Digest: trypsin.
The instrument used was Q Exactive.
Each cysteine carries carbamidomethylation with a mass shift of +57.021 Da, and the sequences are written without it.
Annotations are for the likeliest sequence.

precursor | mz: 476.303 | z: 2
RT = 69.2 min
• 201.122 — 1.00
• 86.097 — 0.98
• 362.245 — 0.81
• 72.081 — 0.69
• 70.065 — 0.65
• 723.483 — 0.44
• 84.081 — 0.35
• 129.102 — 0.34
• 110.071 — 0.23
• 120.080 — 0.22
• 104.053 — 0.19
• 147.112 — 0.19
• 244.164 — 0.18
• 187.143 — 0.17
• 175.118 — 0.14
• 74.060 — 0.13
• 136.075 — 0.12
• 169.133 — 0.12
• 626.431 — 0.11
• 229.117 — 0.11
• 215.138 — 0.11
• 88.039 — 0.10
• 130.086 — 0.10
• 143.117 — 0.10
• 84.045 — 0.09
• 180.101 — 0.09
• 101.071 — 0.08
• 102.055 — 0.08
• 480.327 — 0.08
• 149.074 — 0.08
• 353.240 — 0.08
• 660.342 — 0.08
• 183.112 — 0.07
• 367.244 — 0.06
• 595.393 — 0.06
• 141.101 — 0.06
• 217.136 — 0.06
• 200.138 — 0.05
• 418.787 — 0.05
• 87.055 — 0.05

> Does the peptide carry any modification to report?
The answer is no.

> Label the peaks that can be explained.
147.112 -> y(1) +K, 244.164 -> y(2) +P, 626.431 -> y(5) +LRI, 723.483 -> y(6) +P, 362.245 -> y(6)²⁺, 418.787 -> y(7)²⁺ +L, 229.117 -> b(2) +DL, 129.102 -> y(1)-H2O, 130.086 -> y(1)-NH3, 88.039 -> a(1), 201.122 -> a(2), 367.244 -> internal PLR, 480.327 -> internal LPLR, 70.065 -> Imm-P, 84.081 -> Imm-K-NH3, 86.097 -> Imm-L/I

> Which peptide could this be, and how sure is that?
DLPLRIPK
How sure: firm
Close rivals: none

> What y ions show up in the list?
y1, y2, y5, y6 and y7.

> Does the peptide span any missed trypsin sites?
The peptide has 1, after R5.